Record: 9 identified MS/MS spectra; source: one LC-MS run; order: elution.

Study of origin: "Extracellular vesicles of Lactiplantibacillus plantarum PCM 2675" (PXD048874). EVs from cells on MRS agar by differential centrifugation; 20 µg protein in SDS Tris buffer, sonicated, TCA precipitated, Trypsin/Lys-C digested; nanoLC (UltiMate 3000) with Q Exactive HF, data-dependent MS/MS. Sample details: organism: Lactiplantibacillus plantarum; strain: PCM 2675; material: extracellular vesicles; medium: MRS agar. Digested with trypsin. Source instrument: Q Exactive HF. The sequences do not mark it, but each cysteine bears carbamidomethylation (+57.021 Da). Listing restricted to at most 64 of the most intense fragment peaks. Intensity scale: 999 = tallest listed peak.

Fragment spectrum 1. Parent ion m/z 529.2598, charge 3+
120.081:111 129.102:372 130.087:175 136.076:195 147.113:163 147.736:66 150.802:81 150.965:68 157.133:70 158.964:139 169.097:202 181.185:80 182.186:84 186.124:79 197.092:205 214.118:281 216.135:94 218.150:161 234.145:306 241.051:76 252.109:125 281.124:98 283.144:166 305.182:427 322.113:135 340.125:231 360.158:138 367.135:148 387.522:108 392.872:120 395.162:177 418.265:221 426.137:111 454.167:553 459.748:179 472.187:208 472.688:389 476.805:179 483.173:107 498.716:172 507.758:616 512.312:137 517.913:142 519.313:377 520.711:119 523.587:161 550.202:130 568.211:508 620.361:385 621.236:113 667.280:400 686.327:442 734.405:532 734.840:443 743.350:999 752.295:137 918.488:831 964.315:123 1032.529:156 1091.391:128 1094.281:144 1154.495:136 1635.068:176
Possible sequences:
* VNSDHNPSNTTLASK isolated at M+1	0.99
Labelled peaks:
  129.102 y1-H2O
  130.087 y1-NH3
  147.113 y1
  186.124 a2
  197.092 b2-NH3
  214.118 b2
  216.135 y2-H2O
  234.145 y2
  252.109 int(HN)
  305.182 y3
  322.113 int(SDH-H2O)
  340.125 int(SDH)
  367.135 int(DHN)
  418.265 y4
  454.167 int(NSDH)
  459.748 y9²⁺
  519.313 y5
  620.361 y6
  667.280 b6
  686.327 y13²⁺
  734.405 y7
  734.840 y14-NH3²⁺
  743.350 y14²⁺
  918.488 y9
  1032.529 y10

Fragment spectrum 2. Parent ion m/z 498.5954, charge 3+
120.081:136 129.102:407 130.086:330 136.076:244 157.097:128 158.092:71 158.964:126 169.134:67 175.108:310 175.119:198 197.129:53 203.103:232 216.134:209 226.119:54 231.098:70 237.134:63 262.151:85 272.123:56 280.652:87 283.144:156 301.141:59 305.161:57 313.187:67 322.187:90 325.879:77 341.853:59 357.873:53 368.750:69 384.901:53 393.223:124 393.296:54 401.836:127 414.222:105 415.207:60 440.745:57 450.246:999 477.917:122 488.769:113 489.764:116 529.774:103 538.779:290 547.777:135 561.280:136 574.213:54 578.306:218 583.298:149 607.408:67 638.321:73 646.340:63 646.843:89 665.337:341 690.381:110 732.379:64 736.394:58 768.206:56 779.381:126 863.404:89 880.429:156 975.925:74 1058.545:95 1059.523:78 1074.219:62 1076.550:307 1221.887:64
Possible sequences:
* TTSKPVTNSQGAFR	0.99
Labelled peaks:
  120.081 imm F
  158.092 y1-NH3
  169.134 int(PV-CO)
  175.108 a2
  175.119 y1
  197.129 int(PV)
  203.103 b2
  216.134 int(SK)
  272.123 b3-H2O
  305.161 y2-NH3
  313.187 int(SKP)
  322.187 y2
  393.223 y3
  450.246 y4
  529.774 y10-H2O²⁺
  538.779 y10²⁺
  561.280 y5-NH3
  578.306 y5
  646.340 y12²⁺
  646.843 y12²⁺ 13C
  665.337 y6
  779.381 y7
  863.404 y8-NH3
  880.429 y8
  1058.545 y10-H2O
  1059.523 y10-NH3
  1076.550 y10

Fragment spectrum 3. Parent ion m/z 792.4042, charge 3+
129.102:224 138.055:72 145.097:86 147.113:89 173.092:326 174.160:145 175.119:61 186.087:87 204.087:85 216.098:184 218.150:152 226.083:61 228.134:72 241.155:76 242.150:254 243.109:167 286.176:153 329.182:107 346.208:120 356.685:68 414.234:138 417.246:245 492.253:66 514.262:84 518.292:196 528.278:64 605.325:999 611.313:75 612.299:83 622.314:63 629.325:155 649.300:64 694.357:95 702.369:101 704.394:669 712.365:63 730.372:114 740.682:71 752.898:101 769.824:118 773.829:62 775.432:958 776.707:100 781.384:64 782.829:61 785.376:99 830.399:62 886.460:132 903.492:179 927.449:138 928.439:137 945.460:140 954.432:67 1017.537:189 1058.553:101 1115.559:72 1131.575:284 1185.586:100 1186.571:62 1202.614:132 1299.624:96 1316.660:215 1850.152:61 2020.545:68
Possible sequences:
* TAIQNTTSQINANNQAVSTAQAK isolated at M+1	0.99
Labelled peaks:
  129.102 y1-H2O
  145.097 a2
  147.113 y1
  173.092 b2
  186.087 int(NA)
  216.098 int(NT)
  218.150 y2
  228.134 int(IN)
  242.150 int(IQ)
  243.109 int(QN)
  286.176 b3
  329.182 y3-NH3
  346.208 y3
  414.234 b4
  417.246 y4
  518.292 y5
  528.278 b5
  605.325 y6
  611.313 b6-H2O
  612.299 b6-NH3
  629.325 b6
  704.394 y7
  712.365 b7-H2O
  730.372 b7
  775.432 y8
  886.460 y9-NH3
  903.492 y9
  927.449 b9-H2O
  928.439 b9-NH3
  945.460 b9
  1017.537 y10
  1058.553 b10
  1131.575 y11
  1185.586 y12-NH3
  1202.614 y12
  1299.624 y13-NH3
  1316.660 y13

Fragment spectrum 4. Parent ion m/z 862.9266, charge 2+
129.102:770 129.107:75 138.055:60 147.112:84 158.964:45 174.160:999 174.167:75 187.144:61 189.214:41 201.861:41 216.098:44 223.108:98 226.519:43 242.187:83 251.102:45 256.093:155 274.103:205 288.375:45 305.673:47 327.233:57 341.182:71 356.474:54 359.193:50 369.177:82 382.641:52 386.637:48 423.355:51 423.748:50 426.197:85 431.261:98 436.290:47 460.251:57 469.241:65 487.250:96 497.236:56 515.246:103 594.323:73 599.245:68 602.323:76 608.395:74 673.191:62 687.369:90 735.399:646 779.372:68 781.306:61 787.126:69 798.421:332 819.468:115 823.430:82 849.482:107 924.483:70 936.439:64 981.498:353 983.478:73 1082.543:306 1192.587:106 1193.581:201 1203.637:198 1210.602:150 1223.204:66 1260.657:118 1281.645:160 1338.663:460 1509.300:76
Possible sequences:
* N(+0.98)GTLGAQTGTTQYNAVK	0.90
Labelled peaks:
  129.102 y1-H2O
  147.112 y1
  256.093 b3-H2O
  274.103 b3
  369.177 b4-H2O
  426.197 b5-H2O
  431.261 y4
  487.250 a6
  497.236 b6-H2O
  515.246 b6
  594.323 y5
  823.430 y7
  924.483 y8
  981.498 y9
  1082.543 y10
  1192.587 y11-H2O
  1193.581 y11-NH3
  1210.602 y11
  1281.645 y12
  1338.663 y13

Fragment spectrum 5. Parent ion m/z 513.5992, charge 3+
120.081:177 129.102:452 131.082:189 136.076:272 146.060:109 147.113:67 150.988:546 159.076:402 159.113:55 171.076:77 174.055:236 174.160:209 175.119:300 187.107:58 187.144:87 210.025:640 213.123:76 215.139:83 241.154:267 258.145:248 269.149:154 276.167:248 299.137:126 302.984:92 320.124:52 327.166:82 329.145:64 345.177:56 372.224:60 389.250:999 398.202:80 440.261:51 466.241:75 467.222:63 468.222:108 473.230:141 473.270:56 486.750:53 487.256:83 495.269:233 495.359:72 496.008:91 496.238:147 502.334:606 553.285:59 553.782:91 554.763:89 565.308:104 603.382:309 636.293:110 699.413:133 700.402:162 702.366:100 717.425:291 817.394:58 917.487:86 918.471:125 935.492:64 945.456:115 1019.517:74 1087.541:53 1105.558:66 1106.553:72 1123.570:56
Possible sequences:
* TGVSASTW(+31.99)NTIITR	0.90
Labelled peaks:
  131.082 a2
  159.076 b2
  159.113 int(VS-CO)
  175.119 y1
  187.107 int(VS)
  187.144 int(TI-CO)
  215.139 int(TI)
  258.145 b3
  276.167 y2
  320.124 int(TW(+31.99))
  327.166 b4-H2O
  345.177 b4
  372.224 y3-NH3
  389.250 y3
  398.202 b5-H2O
  502.334 y4
  553.285 y9-H2O²⁺
  553.782 y9-NH3²⁺
  603.382 y5
  699.413 y6-H2O
  700.402 y6-NH3
  717.425 y6
  917.487 y7-H2O
  918.471 y7-NH3
  935.492 y7
  1019.517 y8-NH3
  1105.558 y9-H2O
  1106.553 y9-NH3
  1123.570 y9

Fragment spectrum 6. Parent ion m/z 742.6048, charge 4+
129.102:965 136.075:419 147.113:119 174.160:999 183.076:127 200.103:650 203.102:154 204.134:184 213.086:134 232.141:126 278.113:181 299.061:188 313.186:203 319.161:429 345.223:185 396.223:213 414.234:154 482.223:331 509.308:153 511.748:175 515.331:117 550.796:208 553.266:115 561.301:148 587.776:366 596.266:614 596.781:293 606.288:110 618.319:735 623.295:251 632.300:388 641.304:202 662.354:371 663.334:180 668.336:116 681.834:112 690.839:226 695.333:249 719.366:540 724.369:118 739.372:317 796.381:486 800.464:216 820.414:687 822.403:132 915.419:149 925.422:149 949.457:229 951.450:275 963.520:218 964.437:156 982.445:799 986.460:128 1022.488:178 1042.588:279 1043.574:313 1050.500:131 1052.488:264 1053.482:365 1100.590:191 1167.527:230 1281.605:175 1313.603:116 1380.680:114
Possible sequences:
* TTTIHNAPDATSAVVGTYNAGETVNYN(+0.98)GK	0.98
Labelled peaks:
  129.102 y1-H2O
  136.075 imm Y
  147.113 y1
  203.102 b2
  204.134 y2
  213.086 int(PD)
  278.113 int(YN)
  319.161 y3
  482.223 y4
  511.748 b10²⁺
  553.266 b11-H2O²⁺
  596.266 y5
  596.781 b12-H2O²⁺
  632.300 b13-H2O²⁺
  641.304 b13²⁺
  668.336 b6
  681.834 b14-H2O²⁺
  690.839 b14²⁺
  695.333 y6
  739.372 b7
  796.381 y7
  925.422 y8
  949.457 b19-NH3²⁺
  951.450 b9
  964.437 y9-H2O
  982.445 y9
  1022.488 b10
  1053.482 y10
  1167.527 y11
  1281.605 b13
  1380.680 b14

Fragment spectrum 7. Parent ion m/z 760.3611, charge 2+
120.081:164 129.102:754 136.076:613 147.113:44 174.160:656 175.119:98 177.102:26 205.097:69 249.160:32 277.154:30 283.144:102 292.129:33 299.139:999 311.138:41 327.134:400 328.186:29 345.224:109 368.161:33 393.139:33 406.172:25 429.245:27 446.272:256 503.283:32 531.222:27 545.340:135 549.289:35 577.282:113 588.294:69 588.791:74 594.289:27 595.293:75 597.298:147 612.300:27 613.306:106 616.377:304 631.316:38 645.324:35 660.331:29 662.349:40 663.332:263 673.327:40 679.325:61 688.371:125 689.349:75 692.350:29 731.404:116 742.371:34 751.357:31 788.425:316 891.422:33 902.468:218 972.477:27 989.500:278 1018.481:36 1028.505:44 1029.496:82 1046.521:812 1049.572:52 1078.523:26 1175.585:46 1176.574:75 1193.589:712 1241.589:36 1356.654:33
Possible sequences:
* YYFGSNGDAISGLR	0.99
Labelled peaks:
  120.081 imm F
  136.076 imm Y
  175.119 y1
  177.102 int(FG-CO)
  205.097 int(FG)
  283.144 int(YF-CO)
  292.129 int(FGS)
  299.139 a2
  311.138 int(YF)
  327.134 b2
  345.224 y3
  368.161 int(YFG)
  406.172 int(FGSN)
  531.222 b4
  545.340 y5
  588.294 y12-H2O²⁺
  588.791 y12-NH3²⁺
  597.298 y12²⁺
  616.377 y6
  731.404 y7
  751.357 prec-H2O²⁺
  788.425 y8
  902.468 y9
  972.477 y10-NH3
  989.500 y10
  1028.505 y11-H2O
  1029.496 y11-NH3
  1046.521 y11
  1175.585 y12-H2O
  1193.589 y12
  1356.654 y13

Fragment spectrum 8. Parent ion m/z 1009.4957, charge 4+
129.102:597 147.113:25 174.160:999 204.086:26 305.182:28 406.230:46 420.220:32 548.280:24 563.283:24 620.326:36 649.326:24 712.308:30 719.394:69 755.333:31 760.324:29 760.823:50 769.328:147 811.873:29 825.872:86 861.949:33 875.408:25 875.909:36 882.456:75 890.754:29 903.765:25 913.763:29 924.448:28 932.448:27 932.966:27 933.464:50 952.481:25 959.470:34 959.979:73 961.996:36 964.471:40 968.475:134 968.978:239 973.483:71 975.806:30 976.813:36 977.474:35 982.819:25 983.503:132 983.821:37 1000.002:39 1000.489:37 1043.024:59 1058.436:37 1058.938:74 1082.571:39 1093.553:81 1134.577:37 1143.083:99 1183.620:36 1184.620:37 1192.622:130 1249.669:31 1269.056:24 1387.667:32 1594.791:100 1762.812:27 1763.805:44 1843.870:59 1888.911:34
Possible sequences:
* IAGNDEVHNADADTNIVVTYQAKPENATVTYVDVTTGK isolated at M+1	0.90
Labelled peaks:
  129.102 y1-H2O
  147.113 y1
  305.182 y3
  406.230 y4
  620.326 y6
  712.308 b14²⁺
  719.394 y7
  760.324 b15-H2O²⁺
  760.823 b15-H2O²⁺ 13C
  769.328 b15²⁺
  825.872 b16²⁺
  861.949 y16²⁺
  875.408 b17²⁺
  875.909 b17²⁺ 13C
  882.456 y8
  983.503 y9
  1043.024 y19²⁺
  1082.571 y10
  1093.553 y20²⁺
  1134.577 y21-NH3²⁺
  1143.083 y21²⁺
  1183.620 y11
  1184.620 y11 13C
  1192.622 y22²⁺
  1594.791 y15

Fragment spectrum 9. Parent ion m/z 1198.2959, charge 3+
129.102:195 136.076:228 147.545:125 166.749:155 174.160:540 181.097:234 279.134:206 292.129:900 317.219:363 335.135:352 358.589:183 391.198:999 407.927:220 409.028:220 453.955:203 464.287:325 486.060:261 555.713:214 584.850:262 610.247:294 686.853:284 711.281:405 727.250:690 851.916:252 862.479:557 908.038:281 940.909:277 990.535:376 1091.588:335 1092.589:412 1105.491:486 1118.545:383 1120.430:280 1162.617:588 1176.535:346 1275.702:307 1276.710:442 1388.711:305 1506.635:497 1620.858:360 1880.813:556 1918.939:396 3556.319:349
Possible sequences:
* YQVLPSVTAAQAILESGWGQSQLATQGNNLFGIK isolated at M+3	0.85
Labelled peaks:
  129.102 y1-H2O
  136.076 imm Y
  292.129 b2
  317.219 y3
  391.198 b3
  464.287 y4
  862.479 y8
  990.535 y9
  1091.588 y10
  1092.589 y10 13C
  1162.617 y11
  1275.702 y12
  1276.710 y12 13C